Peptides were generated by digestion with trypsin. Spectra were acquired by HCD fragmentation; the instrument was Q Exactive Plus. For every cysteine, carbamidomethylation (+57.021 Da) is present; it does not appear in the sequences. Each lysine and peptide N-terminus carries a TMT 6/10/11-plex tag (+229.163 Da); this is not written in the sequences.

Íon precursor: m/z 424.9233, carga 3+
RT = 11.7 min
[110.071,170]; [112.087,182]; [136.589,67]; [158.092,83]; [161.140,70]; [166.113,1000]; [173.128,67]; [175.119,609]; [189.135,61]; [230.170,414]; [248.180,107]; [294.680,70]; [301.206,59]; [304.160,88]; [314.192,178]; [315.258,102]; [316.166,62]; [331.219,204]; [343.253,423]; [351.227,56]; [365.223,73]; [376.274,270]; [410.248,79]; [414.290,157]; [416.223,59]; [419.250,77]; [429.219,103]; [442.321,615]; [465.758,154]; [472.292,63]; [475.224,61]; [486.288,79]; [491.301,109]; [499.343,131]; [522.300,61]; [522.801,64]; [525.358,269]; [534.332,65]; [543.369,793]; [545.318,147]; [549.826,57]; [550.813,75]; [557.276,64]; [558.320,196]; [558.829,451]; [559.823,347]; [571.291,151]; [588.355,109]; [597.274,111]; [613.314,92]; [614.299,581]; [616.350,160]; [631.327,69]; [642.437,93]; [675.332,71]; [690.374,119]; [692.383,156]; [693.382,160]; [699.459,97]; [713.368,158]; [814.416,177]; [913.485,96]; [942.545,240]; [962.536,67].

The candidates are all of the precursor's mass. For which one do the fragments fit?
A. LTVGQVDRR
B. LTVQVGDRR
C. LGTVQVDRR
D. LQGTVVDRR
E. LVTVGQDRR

E, sequence LVTVGQDRR. Matched b and y ions stand at 9 for A, 8 for B, 8 for C, 8 for D and 14 for E.

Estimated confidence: confident, 99%
Fragment annotation: y2^2 166.113, b3 543.369, b2 442.321, y1 175.119, y5-17 614.299, b1 343.253, whole tag 230.170, b3-18 525.358, b7 942.545, y2 331.219, imm R-17 112.087, y2-17 314.192, y7-17 814.416, y6-17 713.368, y8^2 465.758, y3-17 429.219, a1 315.258, b5 699.459, y8-17 913.485, b4 642.437, y5-18 613.314, y1-17 158.092, precursor-17^3 419.250, y5 631.327, y4-17 557.276, y5^2 316.166, y7^2 416.223, b8^2 549.826